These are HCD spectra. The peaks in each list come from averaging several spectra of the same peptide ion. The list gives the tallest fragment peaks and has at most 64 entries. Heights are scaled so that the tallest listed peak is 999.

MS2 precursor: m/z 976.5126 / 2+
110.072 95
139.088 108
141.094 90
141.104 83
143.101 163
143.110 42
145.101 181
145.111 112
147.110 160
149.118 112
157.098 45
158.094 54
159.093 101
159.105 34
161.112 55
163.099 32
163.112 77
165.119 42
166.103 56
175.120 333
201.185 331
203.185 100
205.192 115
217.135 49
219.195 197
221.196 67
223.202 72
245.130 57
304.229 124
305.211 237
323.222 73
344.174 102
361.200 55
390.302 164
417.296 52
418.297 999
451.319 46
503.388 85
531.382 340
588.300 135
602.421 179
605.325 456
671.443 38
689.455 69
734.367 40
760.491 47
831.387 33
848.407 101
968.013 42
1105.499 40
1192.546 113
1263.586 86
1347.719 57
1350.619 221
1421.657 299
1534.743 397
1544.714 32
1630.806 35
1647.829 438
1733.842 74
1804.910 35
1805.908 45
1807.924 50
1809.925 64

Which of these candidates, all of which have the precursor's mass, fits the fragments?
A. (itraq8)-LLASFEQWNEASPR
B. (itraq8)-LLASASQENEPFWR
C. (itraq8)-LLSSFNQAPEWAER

B

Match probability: 99%
Assignments: 158.094 -> y1-NH3, 159.093 -> Imm-W, 175.120 -> y1, 217.135 -> internal-PF-CO, 245.130 -> internal-PF, 305.211 -> tag ion, 344.174 -> y2-NH3, 361.200 -> y2, 390.302 -> a1, 418.297 -> b1, 503.388 -> a2, 531.382 -> b2, 588.300 -> y4-NH3, 602.421 -> b3, 605.325 -> y4, 671.443 -> b4-H2O, 689.455 -> b4, 734.367 -> y5, 760.491 -> b5, 831.387 -> y6-NH3, 848.407 -> y6, 968.013 -> precursor-NH3++, 1192.546 -> y9, 1263.586 -> y10, 1347.719 -> b10, 1350.619 -> y11, 1421.657 -> y12, 1534.743 -> y13